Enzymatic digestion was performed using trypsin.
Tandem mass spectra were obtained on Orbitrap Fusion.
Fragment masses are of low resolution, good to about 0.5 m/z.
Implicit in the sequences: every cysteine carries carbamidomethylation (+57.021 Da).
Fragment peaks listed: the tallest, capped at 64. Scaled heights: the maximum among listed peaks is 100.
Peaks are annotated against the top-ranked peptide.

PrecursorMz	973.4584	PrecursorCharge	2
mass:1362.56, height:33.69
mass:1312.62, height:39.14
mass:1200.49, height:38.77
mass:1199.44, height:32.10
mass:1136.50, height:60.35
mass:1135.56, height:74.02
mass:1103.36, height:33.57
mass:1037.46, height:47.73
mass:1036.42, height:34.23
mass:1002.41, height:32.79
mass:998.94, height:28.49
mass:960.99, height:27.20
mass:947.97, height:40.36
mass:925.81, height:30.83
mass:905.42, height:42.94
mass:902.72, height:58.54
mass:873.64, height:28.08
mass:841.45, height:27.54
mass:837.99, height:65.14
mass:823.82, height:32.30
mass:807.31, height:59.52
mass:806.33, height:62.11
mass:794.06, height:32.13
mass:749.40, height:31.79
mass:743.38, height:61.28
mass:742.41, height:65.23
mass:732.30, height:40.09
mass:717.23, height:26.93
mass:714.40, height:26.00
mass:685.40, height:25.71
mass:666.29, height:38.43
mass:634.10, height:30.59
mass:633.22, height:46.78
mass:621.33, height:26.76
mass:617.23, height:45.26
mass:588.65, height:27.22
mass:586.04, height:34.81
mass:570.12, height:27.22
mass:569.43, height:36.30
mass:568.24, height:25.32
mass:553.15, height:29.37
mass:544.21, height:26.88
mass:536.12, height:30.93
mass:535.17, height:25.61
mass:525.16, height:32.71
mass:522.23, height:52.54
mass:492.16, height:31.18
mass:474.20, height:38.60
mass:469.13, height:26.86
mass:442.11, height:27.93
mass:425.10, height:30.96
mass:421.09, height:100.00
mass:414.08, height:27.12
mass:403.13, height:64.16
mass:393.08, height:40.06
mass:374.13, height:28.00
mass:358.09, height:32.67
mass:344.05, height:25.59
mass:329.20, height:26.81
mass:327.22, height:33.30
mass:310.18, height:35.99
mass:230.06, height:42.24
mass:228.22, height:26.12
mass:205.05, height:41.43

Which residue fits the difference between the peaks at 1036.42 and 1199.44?
gap=163.02; residue=tyrosine (Y); residue mass=163.06

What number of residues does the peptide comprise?
17 residues long.

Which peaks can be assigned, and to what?
y(3)	393.08
y(4)	522.23
y(6)	749.40
y(7)	806.33
y(8)	905.42
y(9)	1036.42
y(10)	1199.44
y(11)	1312.62
b(2)	205.05
b(4)	421.09
y(2)-H2O	228.22
b(4)-H2O	403.13
a(5)	492.16

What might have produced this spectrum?
M[+15.9949]GTDVNIYMVGVQEM[+15.9949]VK
Match probability: 99%
Lower-ranked matches: n/a

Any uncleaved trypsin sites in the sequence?
No, none.

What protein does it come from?
Anti-sigma factor antagonist (Tery_5015, Q10UZ7), residues 71 to 87.

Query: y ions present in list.
y3, y4, y6, y7, y8, y9, y10 and y11.

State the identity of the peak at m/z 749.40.
The peak at m/z 749.40 is assigned to y(6), which represents the last 6 residues (VQEMVK), charge 1+.